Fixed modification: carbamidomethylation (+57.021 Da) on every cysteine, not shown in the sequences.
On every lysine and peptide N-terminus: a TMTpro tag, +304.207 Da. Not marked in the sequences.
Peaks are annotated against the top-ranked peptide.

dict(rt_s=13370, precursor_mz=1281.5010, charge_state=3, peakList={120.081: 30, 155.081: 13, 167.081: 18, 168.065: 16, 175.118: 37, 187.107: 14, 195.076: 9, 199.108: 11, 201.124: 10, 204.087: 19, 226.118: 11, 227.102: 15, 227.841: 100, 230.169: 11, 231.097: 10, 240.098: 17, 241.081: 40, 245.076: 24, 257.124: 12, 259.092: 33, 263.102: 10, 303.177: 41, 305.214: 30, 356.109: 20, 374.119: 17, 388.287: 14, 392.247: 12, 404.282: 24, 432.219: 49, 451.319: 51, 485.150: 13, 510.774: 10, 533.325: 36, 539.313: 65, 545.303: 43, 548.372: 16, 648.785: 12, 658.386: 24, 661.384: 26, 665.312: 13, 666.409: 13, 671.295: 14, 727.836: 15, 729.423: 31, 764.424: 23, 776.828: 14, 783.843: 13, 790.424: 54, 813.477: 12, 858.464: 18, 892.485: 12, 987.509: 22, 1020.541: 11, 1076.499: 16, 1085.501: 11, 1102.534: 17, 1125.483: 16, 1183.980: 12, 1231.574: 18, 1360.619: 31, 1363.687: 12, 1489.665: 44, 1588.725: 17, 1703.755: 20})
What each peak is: y1 = 175.118 | y2 = 303.177 | y3 = 432.219 | y4 = 545.303 | y5 = 658.386 | y6 = 729.423 | y7 = 858.464 | y8 = 987.509 | y9 = 1102.534 | y10 = 1231.574 | y11 = 1360.619 | y12 = 1489.665 | y13 = 1588.725 | y14 = 1703.755 | b1 = 404.282 | b2 = 533.325 | b3 = 661.384 | b4 = 790.424 | y9-NH3 = 1085.501 | internal EE-CO = 231.097 | internal EE-H2O = 241.081 | internal ED = 245.076 | internal EE = 259.092 | internal DF = 263.102 | internal EED-H2O = 356.109 | internal EED = 374.119 | immonium F = 120.081 | whole tag = 305.214
Leading candidate: VEQES(+79.97)S(+79.97)S(+79.97)DDNLEDFDVEEEDEEALIEQR, good
Elemental formula: C142[13C]7H232N35[15N]2O75P3
Calculated monoisotopic mass: 3841.4866 Da
Intensity explained: 54%
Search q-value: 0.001
From protein: Serine/threonine-protein kinase PRP4 homolog (PRP4K, Q13523)
Protein's organism: Homo sapiens
Neutral mass: 3841.481 Da
Order not fixed by the main ion series: S5-F14

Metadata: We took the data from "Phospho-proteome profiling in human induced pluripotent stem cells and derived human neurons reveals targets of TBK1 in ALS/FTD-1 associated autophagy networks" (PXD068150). The sample originates from Homo sapiens. Conditions of this sample: method: TMTpro 18-plex, Orbitrap HCD MS2. Digestion: trypsin. Fragmentation technique: HCD.